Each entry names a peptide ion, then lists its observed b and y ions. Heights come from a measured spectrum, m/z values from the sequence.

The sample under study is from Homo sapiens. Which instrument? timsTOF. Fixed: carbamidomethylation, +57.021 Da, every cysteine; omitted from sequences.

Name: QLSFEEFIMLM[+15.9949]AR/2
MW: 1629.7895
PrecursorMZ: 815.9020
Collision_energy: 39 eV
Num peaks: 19
242.150 60 b2
246.156 40 y2
329.182 52 b3
393.191 85 y3
476.250 23 b4
506.276 59 y4
605.293 20 b5
637.316 87 y5
734.336 19 b6
750.400 100 y6
881.404 20 b7
897.469 51 y7
994.488 65 b8
1026.511 87 y8
1155.554 49 y9
1238.613 37 b10
1302.622 23 y10
1389.654 63 y11
1502.738 20 y12

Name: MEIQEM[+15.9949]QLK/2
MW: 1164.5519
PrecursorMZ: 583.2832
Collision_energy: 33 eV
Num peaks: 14
260.197 43 y2
261.090 100 b2
374.174 36 b3
388.255 30 y3
502.233 39 b4
535.291 43 y4
631.276 34 b5
664.333 57 y5
778.311 17 b6
792.392 73 y6
905.476 73 y7
906.370 18 b7
1019.454 24 b8
1034.519 37 y8

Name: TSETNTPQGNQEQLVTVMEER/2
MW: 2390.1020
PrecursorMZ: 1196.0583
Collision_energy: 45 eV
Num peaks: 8
304.162 45 y2
564.245 67 y4
634.268 100 b6
663.313 87 y5
764.361 62 y6
859.379 41 b8
976.513 34 y8
1528.687 64 b14

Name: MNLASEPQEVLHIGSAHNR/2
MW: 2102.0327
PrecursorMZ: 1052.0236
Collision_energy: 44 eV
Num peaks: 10
359.175 100 b3
426.221 64 y3
517.244 80 b5
641.311 63 y6
646.286 53 b6
1000.440 88 b9
1004.538 86 y9
1212.593 49 b11
1519.757 49 b14
1586.803 46 y14

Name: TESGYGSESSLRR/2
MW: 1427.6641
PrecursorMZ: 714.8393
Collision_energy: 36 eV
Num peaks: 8
231.098 100 b2
444.304 93 y3
618.368 46 y5
747.411 31 y6
811.310 93 b8
834.443 50 y7
891.464 60 y8
1198.581 40 y11

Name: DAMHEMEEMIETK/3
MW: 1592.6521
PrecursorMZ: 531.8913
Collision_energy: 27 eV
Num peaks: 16
248.160 42 y2
377.203 79 y3
455.171 87 b4
490.287 90 y4
584.213 54 b5
621.328 87 y5
638.781 36 y10++
704.301 100 y11++
715.254 63 b6
750.370 92 y6
844.296 65 b7
879.413 47 y7
973.339 55 b8
1010.453 32 y8
1104.380 38 b9
1139.496 32 y9

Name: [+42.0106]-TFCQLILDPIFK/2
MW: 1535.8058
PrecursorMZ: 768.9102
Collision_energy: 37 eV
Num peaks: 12
451.165 18 b3
504.318 90 y4
579.223 48 b4
619.345 93 y5
692.307 90 b5
732.429 100 y6
805.391 24 b6
845.513 83 y7
918.475 32 b7
958.597 66 y8
1086.656 17 y9
1246.686 35 y10

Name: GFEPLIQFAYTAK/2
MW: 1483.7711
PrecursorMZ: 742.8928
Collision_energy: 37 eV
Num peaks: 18
218.150 32 y2
319.198 36 y3
334.140 33 b3
431.193 37 b4
482.261 46 y4
544.277 25 b5
553.298 31 y5
657.361 19 b6
700.366 64 y6
785.419 25 b7
828.425 100 y7
932.488 41 b8
941.509 41 y8
1003.525 15 b9
1054.593 23 y9
1151.646 38 y10
1166.588 14 b10
1280.688 39 y11

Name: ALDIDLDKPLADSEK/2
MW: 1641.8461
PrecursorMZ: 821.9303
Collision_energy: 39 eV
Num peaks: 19
276.155 71 y2
300.155 78 b3
363.187 88 y3
413.239 76 b4
478.214 66 y4
528.266 26 b5
549.251 36 y5
641.350 66 b6
756.377 74 b7
759.388 100 y7
884.472 32 b8
887.483 61 y8
1002.510 30 y9
1094.609 22 b10
1115.594 33 y10
1230.621 54 y11
1280.673 34 b12
1458.732 22 y13
1496.748 46 b14

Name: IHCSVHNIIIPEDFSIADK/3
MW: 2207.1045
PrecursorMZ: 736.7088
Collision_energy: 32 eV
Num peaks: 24
251.150 25 b2
333.177 54 y3
367.674 65 b6++
398.198 27 y7++
424.695 48 b7++
481.237 58 b8++
511.245 58 y9++
537.779 94 b9++
567.787 38 y10++
594.321 100 b10++
680.361 52 y6
734.340 21 b6
795.388 23 y7
838.417 39 b14++
848.383 32 b7
924.431 36 y8
961.467 32 b8
979.488 20 y17++
1021.484 95 y9
1048.017 15 y18++
1074.551 36 b9
1134.568 24 y10
1187.635 30 b10
1247.652 31 y11

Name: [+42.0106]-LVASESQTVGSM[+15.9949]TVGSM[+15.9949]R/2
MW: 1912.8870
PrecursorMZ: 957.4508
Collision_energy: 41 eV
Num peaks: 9
413.239 31 b4
565.276 100 y5
757.373 41 b7
813.359 100 y7
858.420 55 b8
957.413 70 y9
957.489 43 b9
1157.529 99 y11
1505.715 22 b15